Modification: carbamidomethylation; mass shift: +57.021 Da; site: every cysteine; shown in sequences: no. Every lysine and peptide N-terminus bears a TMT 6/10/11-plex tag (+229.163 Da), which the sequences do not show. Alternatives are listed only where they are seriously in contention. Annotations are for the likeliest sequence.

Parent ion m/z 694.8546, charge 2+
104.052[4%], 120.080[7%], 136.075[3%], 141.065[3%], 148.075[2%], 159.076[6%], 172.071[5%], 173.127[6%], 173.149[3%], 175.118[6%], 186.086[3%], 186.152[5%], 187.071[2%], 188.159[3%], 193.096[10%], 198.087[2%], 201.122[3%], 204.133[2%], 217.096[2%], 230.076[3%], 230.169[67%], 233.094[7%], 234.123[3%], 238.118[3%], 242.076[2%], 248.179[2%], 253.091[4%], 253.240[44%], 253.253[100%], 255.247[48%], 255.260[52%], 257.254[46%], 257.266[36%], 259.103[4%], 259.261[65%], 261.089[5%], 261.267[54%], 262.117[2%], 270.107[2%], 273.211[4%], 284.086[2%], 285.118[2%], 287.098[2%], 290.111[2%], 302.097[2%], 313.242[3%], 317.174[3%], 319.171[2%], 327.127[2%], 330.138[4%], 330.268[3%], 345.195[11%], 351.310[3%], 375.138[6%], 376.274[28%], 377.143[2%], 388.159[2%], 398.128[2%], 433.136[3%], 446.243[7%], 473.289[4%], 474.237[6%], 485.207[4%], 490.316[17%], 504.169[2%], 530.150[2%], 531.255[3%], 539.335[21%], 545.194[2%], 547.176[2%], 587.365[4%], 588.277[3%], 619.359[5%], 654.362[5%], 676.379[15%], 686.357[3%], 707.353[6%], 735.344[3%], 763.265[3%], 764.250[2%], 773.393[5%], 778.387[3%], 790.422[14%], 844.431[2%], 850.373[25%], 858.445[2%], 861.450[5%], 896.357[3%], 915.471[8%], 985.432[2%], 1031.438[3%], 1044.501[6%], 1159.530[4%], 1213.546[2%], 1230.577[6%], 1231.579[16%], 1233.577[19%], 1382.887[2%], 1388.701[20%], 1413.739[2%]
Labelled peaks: 376.274 [y1 +K], 539.335 [y2 +Y], 654.362 [y3 +D], 858.445 [y5 +GF], 915.471 [y6 +G], 345.195 [b1 +D], 474.237 [b2 +E], 531.255 [b3 +G], 588.277 [b4 +G], 735.344 [b5 +F], 850.373 [b6 +D], 446.243 [a2], 707.353 [a5], 1388.701 [precursor], 120.080 [imm. F], 136.075 [imm. Y], 230.169 [whole tag]
Candidate: DEGGFDYK (confidence 0.90)
Molecular formula: C57[13C]8H95N11[15N]2O20
Precursor error: -5.7 ppm
Matched intensity: 23%
Bond coverage: 7 of 7
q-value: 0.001
Protein match: Coatomer subunit gamma (MGAL_10B001934, A0A8B6BSR2)
Observed mass: 1387.695 Da
Residues the ladder does not order: none

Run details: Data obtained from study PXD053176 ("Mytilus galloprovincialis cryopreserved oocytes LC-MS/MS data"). Species: Mytilus galloprovincialis. The sample: material: oocytes; multiplexed conditions: seawater control, DMSO 1.5 M, ethylene glycol 1.5 M, each cryoprotectant with flash freezing or monitored slow freezing; fraction: 1. The peptides come from proteins digested with trypsin. Instrument of acquisition: LTQ Orbitrap Elite.